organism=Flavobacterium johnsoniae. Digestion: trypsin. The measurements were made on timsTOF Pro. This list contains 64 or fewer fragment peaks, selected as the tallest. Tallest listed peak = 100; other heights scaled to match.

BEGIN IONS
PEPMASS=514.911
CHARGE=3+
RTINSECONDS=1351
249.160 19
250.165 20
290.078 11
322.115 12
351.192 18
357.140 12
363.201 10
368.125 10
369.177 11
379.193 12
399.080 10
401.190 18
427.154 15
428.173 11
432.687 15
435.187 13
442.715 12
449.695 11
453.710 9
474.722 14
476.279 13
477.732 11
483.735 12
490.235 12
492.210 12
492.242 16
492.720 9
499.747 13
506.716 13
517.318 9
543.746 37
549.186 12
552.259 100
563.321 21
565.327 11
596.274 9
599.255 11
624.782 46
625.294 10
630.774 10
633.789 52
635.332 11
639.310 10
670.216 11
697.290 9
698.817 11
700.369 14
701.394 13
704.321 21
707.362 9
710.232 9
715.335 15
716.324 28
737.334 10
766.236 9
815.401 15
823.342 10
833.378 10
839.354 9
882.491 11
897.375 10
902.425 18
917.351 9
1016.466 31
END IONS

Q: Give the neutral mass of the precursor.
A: The calculation (m/z − 1.00728) × 3 returns 1541.711 Da.

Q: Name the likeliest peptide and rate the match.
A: LYYSNSDHSISTR
Assignment confidence: 99%

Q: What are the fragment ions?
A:
| m/z | ion |
|---|---|
| 552.26 | y10++ |
| 633.79 | y11++ |
| 624.78 | y11-H2O++ |
| 543.75 | y10-NH3++ |
| 1016.47 | y9+ |
| 563.32 | y5+ |
| 249.16 | a2+ |
| 902.43 | y8+ |
| 427.15 | int. SDHS |
| 815.40 | y7+ |
| 700.37 | y6+ |
| 476.28 | y4+ |
| 442.72 | y8-H2O++ |
| 363.20 | y3+ |

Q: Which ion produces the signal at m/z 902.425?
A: mz=902.425; ion=y8+; description=the last 8 residues (SDHSISTR), charge 1+

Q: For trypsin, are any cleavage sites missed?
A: Missed sites: 0.

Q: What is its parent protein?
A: cAMP-binding domain of CRP or a regulatory subunit of cAMP-dependent protein kinases (SAMN05444388_104368, A0A1M5MZZ3), residues 58 to 70.

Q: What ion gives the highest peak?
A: For m/z 552.259, the assignment is y10++: the last 10 residues (SNSDHSISTR), charge 2+.